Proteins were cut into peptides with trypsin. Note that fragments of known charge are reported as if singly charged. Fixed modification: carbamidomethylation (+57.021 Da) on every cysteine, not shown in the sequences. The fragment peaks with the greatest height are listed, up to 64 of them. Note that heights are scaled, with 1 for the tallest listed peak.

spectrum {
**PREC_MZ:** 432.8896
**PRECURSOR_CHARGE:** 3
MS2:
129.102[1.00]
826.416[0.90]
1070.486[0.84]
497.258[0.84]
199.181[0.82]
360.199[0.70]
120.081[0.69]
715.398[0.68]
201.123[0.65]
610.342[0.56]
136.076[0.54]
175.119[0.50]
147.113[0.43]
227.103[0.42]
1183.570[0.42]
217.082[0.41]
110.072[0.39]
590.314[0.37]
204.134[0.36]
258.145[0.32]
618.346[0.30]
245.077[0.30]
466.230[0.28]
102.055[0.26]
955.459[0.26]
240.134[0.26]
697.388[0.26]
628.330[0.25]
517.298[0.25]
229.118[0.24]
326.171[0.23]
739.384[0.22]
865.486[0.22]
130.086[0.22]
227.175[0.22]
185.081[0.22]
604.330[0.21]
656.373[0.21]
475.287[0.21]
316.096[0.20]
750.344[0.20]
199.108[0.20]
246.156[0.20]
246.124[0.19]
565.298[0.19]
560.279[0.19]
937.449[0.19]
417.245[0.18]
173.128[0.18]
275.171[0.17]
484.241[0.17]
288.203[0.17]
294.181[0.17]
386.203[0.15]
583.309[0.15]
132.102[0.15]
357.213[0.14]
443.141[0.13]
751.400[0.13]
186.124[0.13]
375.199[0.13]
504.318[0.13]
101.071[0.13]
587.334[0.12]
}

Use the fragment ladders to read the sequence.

The neutral mass of the precursor (m/z 432.8896, 3+) is 1295.647 Da.

y-ion ladder, read starting at the C-terminus, from H2O plus a proton (19.018):
y1 175.119: +156.101 = R
y3 360.199: +185.080 = a gap consistent with A + N, or G + Q
y4 497.258: +137.059 = H
y5 610.342: +113.084 = L/I
y6 739.384: +129.042 = E
y7 826.416: +87.032 = S
y8 955.459: +129.043 = E
y9 1070.486: +115.027 = perhaps D
y10 1183.570: +113.084 = L/I
Step from the final y ion to the whole peptide (MH+): 113.08 = L/I

These steps get as far as LL(115.027 Da)ESELH(185.080 Da)R, leaving the gaps open. L is written for L/I.

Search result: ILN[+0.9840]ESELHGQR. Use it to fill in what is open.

The gap of 115.027 is N[+0.9840], calculated 115.027.
The gap of 185.080 is GQ, calculated 185.080.
Peptide mass: 1295.647 Da (calculated).

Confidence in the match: 0.99
Assigned peaks:
ion	m/z
imm. Q	101.071
imm. E	102.055
imm. H	110.072
y1	175.119
a2	199.181
b2	227.175
y3	360.199
y4	497.258
y5	610.342
y6	739.384
y7	826.416
y8	955.459
y9	1070.486
y10	1183.570